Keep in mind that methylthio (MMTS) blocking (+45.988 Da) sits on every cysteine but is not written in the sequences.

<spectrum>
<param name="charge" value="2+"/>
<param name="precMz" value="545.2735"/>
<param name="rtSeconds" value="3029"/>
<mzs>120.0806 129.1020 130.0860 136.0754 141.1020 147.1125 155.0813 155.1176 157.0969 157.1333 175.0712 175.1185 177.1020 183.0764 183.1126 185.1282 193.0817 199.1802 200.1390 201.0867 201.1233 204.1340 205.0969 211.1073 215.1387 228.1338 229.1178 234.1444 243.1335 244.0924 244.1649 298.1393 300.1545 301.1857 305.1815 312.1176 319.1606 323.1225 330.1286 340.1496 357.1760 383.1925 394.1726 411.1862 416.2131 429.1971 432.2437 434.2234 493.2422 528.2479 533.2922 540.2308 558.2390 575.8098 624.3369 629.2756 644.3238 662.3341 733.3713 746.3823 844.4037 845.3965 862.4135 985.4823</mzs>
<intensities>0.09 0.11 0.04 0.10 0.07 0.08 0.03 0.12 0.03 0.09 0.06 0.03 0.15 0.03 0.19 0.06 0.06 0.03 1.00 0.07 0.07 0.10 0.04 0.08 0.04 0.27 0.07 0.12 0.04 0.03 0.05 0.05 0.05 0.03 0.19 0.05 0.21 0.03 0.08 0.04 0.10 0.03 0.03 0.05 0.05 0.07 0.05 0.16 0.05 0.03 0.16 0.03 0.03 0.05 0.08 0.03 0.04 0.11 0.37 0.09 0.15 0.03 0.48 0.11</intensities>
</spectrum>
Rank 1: NLEAEVEASK (99%)
Formula: C45H76N12O19 | Theoretical neutral mass: 1088.5350 Da | Mass error: -2.3 ppm | Intensity explained: 65% | Order not shown by the fragments: N1-L2
Peak assignments: 129.1020 [y1-H2O], 130.0860 [y1-NH3], 147.1125 [y1], 183.0764 [internal EA-H2O], 200.1390 [a2], 201.0867 [internal EA], 201.1233 [internal EV-CO], 211.1073 [b2-NH3], 215.1387 [internal LE-CO], 228.1338 [b2], 229.1178 [internal EV], 234.1444 [y2], 243.1335 [internal LE], 300.1545 [internal AEV], 305.1815 [y3], 312.1176 [internal EAE-H2O], 330.1286 [internal EAE], 340.1496 [b3-NH3], 357.1760 [b3], 411.1862 [b4-NH3], 416.2131 [y4-H2O], 429.1971 [internal EAEV], 434.2234 [y4], 533.2922 [y5], 540.2308 [b5-NH3], 644.3238 [y6-H2O], 662.3341 [y6], 733.3713 [y7], 844.4037 [y8-H2O], 862.4135 [y8]

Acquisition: The biological source of the sample is Marchantia polymorpha. Cleaved with trypsin. Instrument: Orbitrap Exploris 480 (fragmentation by HCD).